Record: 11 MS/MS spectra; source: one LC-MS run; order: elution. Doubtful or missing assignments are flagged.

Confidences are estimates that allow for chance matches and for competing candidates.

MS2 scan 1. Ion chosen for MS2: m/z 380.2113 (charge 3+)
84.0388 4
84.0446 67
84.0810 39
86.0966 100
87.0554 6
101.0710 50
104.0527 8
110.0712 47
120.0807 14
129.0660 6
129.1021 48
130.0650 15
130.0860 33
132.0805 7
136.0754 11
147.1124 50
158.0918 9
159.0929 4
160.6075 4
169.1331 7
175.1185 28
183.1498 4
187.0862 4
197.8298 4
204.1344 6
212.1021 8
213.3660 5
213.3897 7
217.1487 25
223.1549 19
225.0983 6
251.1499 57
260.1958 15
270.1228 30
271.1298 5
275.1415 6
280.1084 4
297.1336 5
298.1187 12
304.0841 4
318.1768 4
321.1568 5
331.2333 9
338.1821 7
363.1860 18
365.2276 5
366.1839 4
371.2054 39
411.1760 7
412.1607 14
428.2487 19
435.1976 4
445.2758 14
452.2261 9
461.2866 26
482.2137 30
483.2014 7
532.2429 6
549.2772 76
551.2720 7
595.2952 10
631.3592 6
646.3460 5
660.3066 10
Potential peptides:
1) HLPIQPNYR picked at isotope +1 [0.99]
Mods: none; Measured neutral mass: 1137.612 Da (M+1 peak)
Ions assigned: immonium L/I (86.0966), y4 (549.2772), immonium Q-NH3 (84.0446), b2 (251.1499), immonium Q (101.0710), immonium H (110.0712), y1 (175.1185), b4 (461.2866), a2 (223.1549), immonium Y (136.0754), y5-NH3 (660.3066), y3 (452.2261), y1-NH3 (158.0918), y2 (338.1821), immonium N (87.0554), y4++ (275.1415), y2-NH3 (321.1568), y3-NH3 (435.1976)

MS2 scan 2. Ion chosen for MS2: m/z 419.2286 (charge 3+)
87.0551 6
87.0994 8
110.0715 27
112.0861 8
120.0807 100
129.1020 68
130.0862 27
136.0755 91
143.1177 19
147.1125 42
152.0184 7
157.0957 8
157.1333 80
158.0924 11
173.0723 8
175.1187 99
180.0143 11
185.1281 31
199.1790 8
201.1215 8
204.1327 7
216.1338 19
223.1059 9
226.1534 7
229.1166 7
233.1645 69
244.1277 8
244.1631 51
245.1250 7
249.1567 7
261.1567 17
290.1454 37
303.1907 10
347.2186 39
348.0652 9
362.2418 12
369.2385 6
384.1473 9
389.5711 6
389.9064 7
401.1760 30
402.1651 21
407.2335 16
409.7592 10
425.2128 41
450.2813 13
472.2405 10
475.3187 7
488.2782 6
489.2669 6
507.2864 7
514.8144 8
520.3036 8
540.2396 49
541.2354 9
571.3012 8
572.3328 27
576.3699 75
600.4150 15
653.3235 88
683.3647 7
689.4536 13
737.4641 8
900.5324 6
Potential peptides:
1) DKVEVYIYPK picked at isotope +2 [0.90]
Mods: none; Measured neutral mass: 1254.664 Da (M+2 peak)
Ions assigned: immonium Y (136.0755), y1-H2O (129.1020), y2 (244.1631), y1 (147.1125), y1-NH3 (130.0862), a2 (216.1338), y3 (407.2335), b4 (472.2405), b2 (244.1277), b5 (571.3012), y4 (520.3036), y2-H2O (226.1534), y5 (683.3647)

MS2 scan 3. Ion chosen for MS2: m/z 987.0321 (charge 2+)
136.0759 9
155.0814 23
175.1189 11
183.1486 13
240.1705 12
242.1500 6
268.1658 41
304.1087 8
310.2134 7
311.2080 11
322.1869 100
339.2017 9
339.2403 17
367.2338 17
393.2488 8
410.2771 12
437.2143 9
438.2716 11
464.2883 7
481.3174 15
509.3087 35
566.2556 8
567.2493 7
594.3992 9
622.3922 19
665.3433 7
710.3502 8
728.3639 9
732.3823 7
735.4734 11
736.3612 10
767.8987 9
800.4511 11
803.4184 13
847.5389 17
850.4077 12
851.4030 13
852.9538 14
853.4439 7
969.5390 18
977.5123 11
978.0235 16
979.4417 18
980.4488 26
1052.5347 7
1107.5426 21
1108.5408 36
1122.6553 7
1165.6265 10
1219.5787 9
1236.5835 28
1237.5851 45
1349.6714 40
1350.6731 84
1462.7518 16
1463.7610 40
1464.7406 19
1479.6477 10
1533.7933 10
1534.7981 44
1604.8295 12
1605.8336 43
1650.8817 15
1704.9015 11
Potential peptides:
1) GPIVAAILEKEN[Deamidated]AVEDFR picked at isotope +1 [0.45]
2) GPIVAAILEKENAVEDFR picked at isotope +2 [0.40]
A deamidated peptide is hard to tell from a heavier isotope of the unmodified one.
Source protein: Nucleoside diphosphate kinase (ndk, A0ABY0UJC4); Measured neutral mass: 1972.050 Da (M+1 peak)
Ions assigned for the first candidate: y2 (322.1869), y11 (1350.6731), y10 (1237.5851), y13 (1534.7981), y14 (1605.8336), b3 (268.1658), y12 (1463.7610), y9 (1108.5408), b6 (509.3087), y8 (980.4488), b2 (155.0814), b7 (622.3922), a4 (339.2403), b4 (367.2338), precursor-NH3++ (978.0235), b16 (1650.8817), a6 (481.3174), y15++ (852.9538), y14++ (803.4184), y7 (851.4030), a3 (240.1705), a5 (410.2771), precursor-H2O++ (977.5123), b8 (735.4734), y1 (175.1189), b5 (438.2716), y15 (1704.9015), y6 (736.3612), y3 (437.2143), y13++ (767.8987), a7 (594.3992), y10-H2O (1219.5787), y4 (566.2556), y12++ (732.3823), y5 (665.3433), int PIV (310.2134)

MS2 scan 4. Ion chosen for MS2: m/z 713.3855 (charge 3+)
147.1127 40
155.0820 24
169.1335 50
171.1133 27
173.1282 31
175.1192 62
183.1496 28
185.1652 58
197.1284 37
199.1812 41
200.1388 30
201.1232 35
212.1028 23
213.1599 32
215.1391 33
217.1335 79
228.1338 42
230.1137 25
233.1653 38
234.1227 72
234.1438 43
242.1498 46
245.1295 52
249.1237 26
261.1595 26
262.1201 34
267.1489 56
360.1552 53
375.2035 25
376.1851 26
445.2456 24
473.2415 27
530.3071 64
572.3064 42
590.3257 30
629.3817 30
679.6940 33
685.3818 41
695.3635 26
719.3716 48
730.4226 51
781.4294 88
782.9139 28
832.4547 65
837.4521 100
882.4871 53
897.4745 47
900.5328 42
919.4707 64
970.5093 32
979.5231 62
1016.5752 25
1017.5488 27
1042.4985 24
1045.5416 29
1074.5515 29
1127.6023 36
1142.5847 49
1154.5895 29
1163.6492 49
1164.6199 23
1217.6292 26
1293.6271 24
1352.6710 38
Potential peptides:
1) VPFDIVIEEEKPMYVLSK picked at isotope +2 [0.85]
Mods: none; Measured neutral mass: 2137.135 Da (M+2 peak)
Ions assigned: y7 (837.4521), a2 (169.1335), y2 (234.1438), b5 (572.3064), y1 (147.1127), y11 (1352.6710), b2 (197.1284), y4-NH3++ (215.1391), y17+++ (679.6940), y16++ (970.5093), y13++ (782.9139)

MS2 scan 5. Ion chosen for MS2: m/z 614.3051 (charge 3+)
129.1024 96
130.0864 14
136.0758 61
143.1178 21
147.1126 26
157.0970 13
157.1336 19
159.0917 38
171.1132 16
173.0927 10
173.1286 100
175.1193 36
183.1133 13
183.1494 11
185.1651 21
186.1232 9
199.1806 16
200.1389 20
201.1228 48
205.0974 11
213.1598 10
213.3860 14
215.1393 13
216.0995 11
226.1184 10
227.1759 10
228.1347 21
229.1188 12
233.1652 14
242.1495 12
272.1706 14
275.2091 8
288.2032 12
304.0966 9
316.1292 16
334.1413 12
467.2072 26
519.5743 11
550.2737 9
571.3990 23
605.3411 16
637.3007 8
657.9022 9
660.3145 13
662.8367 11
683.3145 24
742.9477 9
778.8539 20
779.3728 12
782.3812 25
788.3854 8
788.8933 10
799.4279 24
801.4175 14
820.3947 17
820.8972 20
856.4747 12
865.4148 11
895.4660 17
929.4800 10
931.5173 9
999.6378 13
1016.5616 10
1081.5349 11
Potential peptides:
1) TVWELSMKDIIDM[Oxidation]SR picked at isotope +1 [0.60]
Measured neutral mass: 1839.893 Da (M+1 peak)
Ions assigned: a2 (173.1286), b2 (201.1228), immonium W (159.0917), y1 (175.1193), y13++ 13C (820.8972), y13++ (820.3947), y7-CH4SO (801.4175), b2-H2O (183.1133), y3++ (205.0974), y11++ (662.8367), y7 (865.4148), y5 (637.3007)

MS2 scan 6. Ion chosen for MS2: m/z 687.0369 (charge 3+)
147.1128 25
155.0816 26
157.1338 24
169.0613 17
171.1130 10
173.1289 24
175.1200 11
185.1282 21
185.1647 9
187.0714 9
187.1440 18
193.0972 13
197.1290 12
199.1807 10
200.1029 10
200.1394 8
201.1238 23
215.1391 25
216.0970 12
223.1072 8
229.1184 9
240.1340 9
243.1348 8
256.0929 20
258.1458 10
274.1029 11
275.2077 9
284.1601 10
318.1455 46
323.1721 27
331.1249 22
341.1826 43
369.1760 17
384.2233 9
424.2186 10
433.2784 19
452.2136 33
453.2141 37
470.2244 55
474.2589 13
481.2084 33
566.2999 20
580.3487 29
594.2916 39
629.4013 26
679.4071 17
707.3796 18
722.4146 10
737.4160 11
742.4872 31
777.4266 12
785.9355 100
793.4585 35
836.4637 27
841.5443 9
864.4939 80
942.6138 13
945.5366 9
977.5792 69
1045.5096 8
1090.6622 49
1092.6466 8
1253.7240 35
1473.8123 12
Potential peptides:
1) EGSLTPGYYLIANVFGTKK picked at isotope +1 [0.99]
Mods: none; Measured neutral mass: 2058.089 Da (M+1 peak)
Ions assigned: y14++ (785.9355), y8 (864.4939), y9 (977.5792), b5-H2O (470.2244), y10 (1090.6622), int PGY (318.1455), int PGYYL (594.2916), y11 (1253.7240), y7 (793.4585), int PGYY (481.2084), y5 (580.3487), y15++ (836.4637), int PG (155.0816), y1 (147.1128), int LT (215.1391), int SL-CO (173.1289), int IA-CO (157.1338), int SL (201.1238), int IA (185.1282), b3-H2O (256.0929), y4 (433.2784), int LT-CO (187.1440), int PGYYLI (707.3796), b2-H2O (169.0613), b4-H2O (369.1760), y14-NH3++ (777.4266), y13 (1473.8123), int LT-H2O (197.1290), b3 (274.1029), y13++ (737.4160), int GSL (258.1458), int GSL-H2O (240.1340), y2 (275.2077), b2 (187.0714)

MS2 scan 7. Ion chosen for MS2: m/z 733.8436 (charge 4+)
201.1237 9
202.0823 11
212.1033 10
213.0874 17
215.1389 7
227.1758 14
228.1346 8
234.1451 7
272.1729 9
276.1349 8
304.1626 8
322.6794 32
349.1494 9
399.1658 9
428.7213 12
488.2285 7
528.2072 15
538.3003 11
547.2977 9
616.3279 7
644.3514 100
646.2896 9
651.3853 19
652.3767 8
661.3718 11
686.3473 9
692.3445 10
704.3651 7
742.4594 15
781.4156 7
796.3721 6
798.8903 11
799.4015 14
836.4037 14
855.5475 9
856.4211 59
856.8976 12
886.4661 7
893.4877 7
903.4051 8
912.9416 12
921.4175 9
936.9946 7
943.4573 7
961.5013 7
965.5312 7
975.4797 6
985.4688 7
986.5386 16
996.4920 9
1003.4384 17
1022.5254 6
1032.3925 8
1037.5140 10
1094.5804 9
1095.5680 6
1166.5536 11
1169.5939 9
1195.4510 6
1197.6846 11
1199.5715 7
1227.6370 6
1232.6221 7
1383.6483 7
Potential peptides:
1) QFSPEGFQWIDYSDHENSILTYVR picked at isotope +1 [0.90]
Mods: none; Measured neutral mass: 2931.345 Da (M+1 peak)
Ions assigned: y5 (651.3853), y15++ (912.9416), y4 (538.3003), y13++ (798.8903), y9 (1094.5804), b8 (921.4175), b6 (646.2896), b8-H2O (903.4051), b2 (276.1349), y8 (965.5312), y10++ (616.3279)

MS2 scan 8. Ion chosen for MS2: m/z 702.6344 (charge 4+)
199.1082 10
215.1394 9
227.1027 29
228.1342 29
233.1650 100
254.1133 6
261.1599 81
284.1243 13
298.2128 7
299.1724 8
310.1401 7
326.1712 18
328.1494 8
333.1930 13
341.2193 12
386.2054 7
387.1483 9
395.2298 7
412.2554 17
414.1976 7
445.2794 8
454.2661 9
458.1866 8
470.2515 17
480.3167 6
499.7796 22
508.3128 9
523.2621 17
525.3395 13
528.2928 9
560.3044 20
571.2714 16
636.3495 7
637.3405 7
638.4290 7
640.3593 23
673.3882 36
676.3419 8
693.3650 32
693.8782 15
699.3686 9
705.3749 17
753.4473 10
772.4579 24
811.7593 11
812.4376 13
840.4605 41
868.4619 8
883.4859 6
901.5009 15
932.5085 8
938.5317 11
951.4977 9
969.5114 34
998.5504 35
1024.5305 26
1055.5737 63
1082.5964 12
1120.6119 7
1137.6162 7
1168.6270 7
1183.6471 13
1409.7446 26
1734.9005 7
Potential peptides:
1) FLLPSSDALKPEVPETLESLGIHWK picked at isotope +1 [0.99]
Mods: none; Measured neutral mass: 2806.508 Da (M+1 peak)
Ions assigned: a2 (233.1650), b2 (261.1599), b10-NH3 (1055.5737), y7 (840.4605), y8 (969.5114), int PE (227.1027), y12 (1409.7446), y5 (640.3593), int PEV (326.1712), y3 (470.2515), y12++ (705.3749), int PSSDAL (571.2714), y10 (1183.6471), b15++ (812.4376), y2 (333.1930), y9 (1082.5964), y22+++ (811.7593), int PE-CO (199.1082), y6 (753.4473), b10-NH3++ (528.2928), int KPEV (454.2661), int PSSD (387.1483), int TL (215.1394), y8-H2O (951.4977), int PSSDA (458.1866), int PET (328.1494), y23++++ (637.3405), y15 (1734.9005), y21++ (1168.6270), int PET-H2O (310.1401)

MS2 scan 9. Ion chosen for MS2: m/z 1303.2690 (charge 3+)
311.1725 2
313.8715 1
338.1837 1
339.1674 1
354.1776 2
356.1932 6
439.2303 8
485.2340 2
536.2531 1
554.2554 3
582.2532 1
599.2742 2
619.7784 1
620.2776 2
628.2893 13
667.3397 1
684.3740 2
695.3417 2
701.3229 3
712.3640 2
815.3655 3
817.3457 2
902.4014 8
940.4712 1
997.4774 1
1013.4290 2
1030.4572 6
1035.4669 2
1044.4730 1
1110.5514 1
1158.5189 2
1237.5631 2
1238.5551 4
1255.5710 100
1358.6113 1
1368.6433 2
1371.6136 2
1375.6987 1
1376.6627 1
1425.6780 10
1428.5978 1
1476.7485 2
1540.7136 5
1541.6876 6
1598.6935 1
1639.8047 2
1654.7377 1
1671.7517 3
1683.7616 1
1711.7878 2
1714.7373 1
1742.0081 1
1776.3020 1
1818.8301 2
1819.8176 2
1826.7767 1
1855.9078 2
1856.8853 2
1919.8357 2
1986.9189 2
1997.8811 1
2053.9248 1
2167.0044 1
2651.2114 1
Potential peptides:
1) NQIEGGIIDGIGHATYSEMTFMDGIPQQSNFDTYR picked at isotope +2 [0.99]
Mods: none; Measured neutral mass: 3906.785 Da (M+2 peak)
Ions assigned: y10 (1255.5710), y10++ (628.2893), y12 (1425.6780), y7 (902.4014), y3 (439.2303), b3 (356.1932), y8 (1030.4572), y13 (1540.7136), y10-NH3 (1238.5551), y14 (1671.7517), y6 (815.3655), y4 (554.2554), y5 (701.3229), y10-H2O (1237.5631), y8-NH3 (1013.4290), b4 (485.2340), b7 (712.3640), y9 (1158.5189), int PQQ (354.1776), b16 (1639.8047), b20-H2O++ (1035.4669), y10-NH3++ 13C (620.2776), b6 (599.2742), y15 (1818.8301), y11 (1368.6433), b7-NH3 (695.3417), b19 (1986.9189), y16 (1919.8357), b15 (1476.7485), b18 (1855.9078), y2 (338.1837), y10-NH3++ (619.7784), b3-NH3 (339.1674), b6-NH3 (582.2532), b25 (2651.2114), b9 (940.4712), b10 (997.4774), y14-NH3 (1654.7377), b14 (1375.6987), y4-H2O (536.2531), b33-NH3++ (1776.3020), b20++ (1044.4730)

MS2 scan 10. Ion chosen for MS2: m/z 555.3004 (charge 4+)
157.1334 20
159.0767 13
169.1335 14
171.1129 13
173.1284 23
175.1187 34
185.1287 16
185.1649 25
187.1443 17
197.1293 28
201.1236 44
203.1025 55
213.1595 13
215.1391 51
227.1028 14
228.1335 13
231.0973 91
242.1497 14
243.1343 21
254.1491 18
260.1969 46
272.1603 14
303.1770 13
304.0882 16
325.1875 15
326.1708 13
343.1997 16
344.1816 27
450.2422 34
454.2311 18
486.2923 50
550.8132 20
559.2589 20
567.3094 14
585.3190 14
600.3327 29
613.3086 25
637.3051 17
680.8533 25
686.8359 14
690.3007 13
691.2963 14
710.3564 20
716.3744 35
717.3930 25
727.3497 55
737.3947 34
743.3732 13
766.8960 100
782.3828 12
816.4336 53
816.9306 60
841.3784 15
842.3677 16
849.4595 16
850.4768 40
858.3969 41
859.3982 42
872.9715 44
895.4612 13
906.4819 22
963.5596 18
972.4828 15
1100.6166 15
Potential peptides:
1) AGITEIVTAMEHLIHNPEIK picked at isotope +2 [0.99]
Mods: none; Measured neutral mass: 2217.172 Da (M+2 peak)
Ions assigned: y13++ (766.8960), y14++ 13C (816.9306), y14++ (816.4336), y4 (486.2923), y2 (260.1969), y15++ (872.9715), y7 (850.4768), y12++ (716.3744), y6 (737.3947), y5 (600.3327), int ITE (344.1816), y11++ (680.8533), y9++ (550.8132), y8 (963.5596), int NPEI (454.2311), int GIT-H2O (254.1491), b4 (343.1997), y9 (1100.6166), b4-H2O (325.1875), b3 (242.1497), b6 (585.3190), b6-H2O (567.3094), int GIT (272.1603), int ITE-H2O (326.1708)

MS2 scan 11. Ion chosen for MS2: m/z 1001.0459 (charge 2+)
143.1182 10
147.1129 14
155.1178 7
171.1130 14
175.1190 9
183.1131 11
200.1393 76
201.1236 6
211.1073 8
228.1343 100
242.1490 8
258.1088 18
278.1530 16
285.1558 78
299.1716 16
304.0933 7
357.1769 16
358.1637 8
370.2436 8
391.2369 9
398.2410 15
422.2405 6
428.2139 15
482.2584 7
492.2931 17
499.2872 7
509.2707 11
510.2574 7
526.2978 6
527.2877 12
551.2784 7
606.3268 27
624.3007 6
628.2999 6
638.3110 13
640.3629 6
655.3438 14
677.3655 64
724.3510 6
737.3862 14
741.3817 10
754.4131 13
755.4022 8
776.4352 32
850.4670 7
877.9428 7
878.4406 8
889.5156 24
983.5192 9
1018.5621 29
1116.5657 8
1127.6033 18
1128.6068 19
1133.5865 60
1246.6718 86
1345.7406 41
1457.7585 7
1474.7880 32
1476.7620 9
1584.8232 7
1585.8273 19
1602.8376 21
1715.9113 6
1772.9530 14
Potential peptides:
1) NIGLQEVLDELVANTLMK picked at isotope +1 [0.99]
Mods: none; Measured neutral mass: 2000.077 Da (M+1 peak)
Ions assigned: b2 (228.1343), y11 (1246.6718), b3 (285.1558), a2 (200.1393), y6 (677.3655), y10 (1133.5865), y12 (1345.7406), y13 (1474.7880), y7 (776.4352), y9 (1018.5621), y5 (606.3268), y8 (889.5156), y14 (1602.8376), y14-NH3 (1585.8273), int QE (258.1088), int QEV (357.1769), y2 (278.1530), int GLQ (299.1716), int GLQE (428.2139), b4 (398.2410), y16 (1772.9530), y1 (147.1129), b7-NH3 (737.3862), b6 (655.3438), int IG (171.1130), b6-NH3 (638.3110), b7 (754.4131), b5-NH3 (509.2707), int IG-CO (143.1182), y3 (391.2369), int LQ (242.1490), int LDE (358.1637), y10-NH3 (1116.5657), a4 (370.2436), b2-NH3 (211.1073), b8-NH3 (850.4670), y14-H2O (1584.8232), y13-NH3 (1457.7585), y15 (1715.9113), b5 (526.2978)

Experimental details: Material from Maribacter sp. MAR_2009_72 was analysed. Recorded for this sample: strain: MAR_2009_72 (DSM 29384); material: cells; medium: HaHa_100V with 0.3 g/L casamino acids; treatment: galactose; dose: 2 g/L; time: harvest at OD600 0.25. Proteolytic enzyme: trypsin. The measurements used Q Exactive HF as the mass spectrometer and HCD for fragmentation.